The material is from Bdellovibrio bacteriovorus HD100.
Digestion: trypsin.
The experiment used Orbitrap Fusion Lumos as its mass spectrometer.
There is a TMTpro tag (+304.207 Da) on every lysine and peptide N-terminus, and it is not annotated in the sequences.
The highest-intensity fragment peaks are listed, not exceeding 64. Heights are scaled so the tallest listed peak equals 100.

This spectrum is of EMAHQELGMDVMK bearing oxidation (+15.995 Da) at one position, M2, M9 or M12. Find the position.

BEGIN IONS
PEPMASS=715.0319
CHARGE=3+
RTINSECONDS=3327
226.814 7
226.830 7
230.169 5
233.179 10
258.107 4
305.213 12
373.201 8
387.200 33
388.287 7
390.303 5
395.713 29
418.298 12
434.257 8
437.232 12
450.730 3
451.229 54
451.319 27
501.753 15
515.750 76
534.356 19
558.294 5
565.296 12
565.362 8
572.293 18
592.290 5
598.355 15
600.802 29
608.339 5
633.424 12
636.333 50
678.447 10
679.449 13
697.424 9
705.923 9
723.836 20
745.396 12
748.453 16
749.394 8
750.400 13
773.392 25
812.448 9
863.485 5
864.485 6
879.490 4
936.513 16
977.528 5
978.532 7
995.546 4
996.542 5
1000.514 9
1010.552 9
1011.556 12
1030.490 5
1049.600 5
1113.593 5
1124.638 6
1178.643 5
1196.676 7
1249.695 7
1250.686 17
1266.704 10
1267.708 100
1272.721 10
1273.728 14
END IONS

Evidence: y2 at 598.355, b10++ at 723.836 and y4 at 812.448. Fits M12. Does not fit M9. b5++ at 451.229, b6++ at 515.750 and b3 at 636.333 will fit M12 but will not fit M2. The modification resides on M12; written in full, EMAHQELGMDVM[+15.9949]K.

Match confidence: 99%
Peak labels:
451.319	y1
598.355	y2
697.424	y3
812.448	y4
1000.514	y6
1113.593	y7
434.257	b1
565.296	b2
636.333	b3
773.392	b4
387.200	b4++
451.229	b5++
1030.490	b6
515.750	b6++
572.293	b7++
600.802	b8++
723.836	b10++
534.356	y2-CH4SO
633.424	y3-CH4SO
748.453	y4-CH4SO
879.490	y5-CH4SO
936.513	y6-CH4SO
1049.600	y7-CH4SO
1178.643	y8-CH4SO
592.290	b8-NH3++
608.339	a3
745.396	a4
258.107	internal-QE
305.213	tag ion